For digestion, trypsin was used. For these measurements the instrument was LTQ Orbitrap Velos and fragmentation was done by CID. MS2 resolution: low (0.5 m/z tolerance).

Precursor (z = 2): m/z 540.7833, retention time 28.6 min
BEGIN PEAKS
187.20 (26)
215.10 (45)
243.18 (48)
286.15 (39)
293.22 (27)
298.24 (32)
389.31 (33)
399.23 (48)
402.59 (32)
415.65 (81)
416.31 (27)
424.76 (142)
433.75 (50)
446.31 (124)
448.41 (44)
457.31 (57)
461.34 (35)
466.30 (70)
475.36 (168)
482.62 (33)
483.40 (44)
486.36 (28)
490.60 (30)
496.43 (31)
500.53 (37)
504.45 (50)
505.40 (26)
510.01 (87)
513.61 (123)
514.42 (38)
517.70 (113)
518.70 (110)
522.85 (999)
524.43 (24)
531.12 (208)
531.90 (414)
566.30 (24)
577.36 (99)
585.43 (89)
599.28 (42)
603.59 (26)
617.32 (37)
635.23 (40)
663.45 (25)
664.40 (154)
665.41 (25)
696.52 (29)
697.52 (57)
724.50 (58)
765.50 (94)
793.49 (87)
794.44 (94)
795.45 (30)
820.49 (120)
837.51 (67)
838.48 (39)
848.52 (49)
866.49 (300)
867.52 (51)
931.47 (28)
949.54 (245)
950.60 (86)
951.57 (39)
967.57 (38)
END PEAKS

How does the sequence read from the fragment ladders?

Precursor at m/z 540.7833 and 2+, hence neutral mass 1079.552 Da.

y series, reading in from the C-terminus, initial value water plus a proton (19.018):
y? 446.31: +427.29 = a gap that this step does not resolve
y? 577.36: +131.05 = M
y? 664.40: +87.04 = S
y? 765.50: +101.10 = T
y? 866.49: +100.99 = T
y? 967.57: +101.08 = T
Mass difference, last y ion to MH+: 112.99 = L/I

b series read N-terminus first; origin at a proton (1.007):
b2 215.10: +214.09 = possibly D + V, or L/I + T (order not shown)
b? 504.45: +289.35 = possibly C + W (order not shown)
b? 820.49: +316.04 = a gap that this step does not resolve
b? 949.54: +129.05 = E
Last b -> MH+ - H2O (whole peptide): 113.01 = L/I

Given the precursor mass, the b ion at 820.49 and the y ion at 446.31 break bonds that are 185.23 apart: possibly A + N, or G + K/Q (order not shown)

Reading, N- to C-terminus: LTTTSM[185.23]EL (unresolved stretches are given as masses). Leu and Ile weigh the same, so both are written L.

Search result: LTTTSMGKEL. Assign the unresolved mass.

185.23: GK, 185.116 by calculation
Total: 1079.553 Da calculated, 1079.552 Da from the precursor.

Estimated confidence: 99%
Interpreted peaks: 187.20 a2, 215.10 b2, 243.18 y2-H2O, 298.24 b3-H2O, 399.23 b4-H2O, 424.76 y8-H2O 2+, 433.75 y8 2+, 446.31 y4, 475.36 b9 2+ or y9-H2O 2+, 486.36 b5-H2O, 504.45 b5, 531.90 p-H2O 2+, 577.36 y5, 617.32 b6-H2O, 664.40 y6, 665.41 y6 M+1, 765.50 y7, 820.49 b8, 848.52 y8-H2O, 866.49 y8, 867.52 y8 M+1, 931.47 b9-H2O, 949.54 b9, 950.60 b9 M+1, 967.57 y9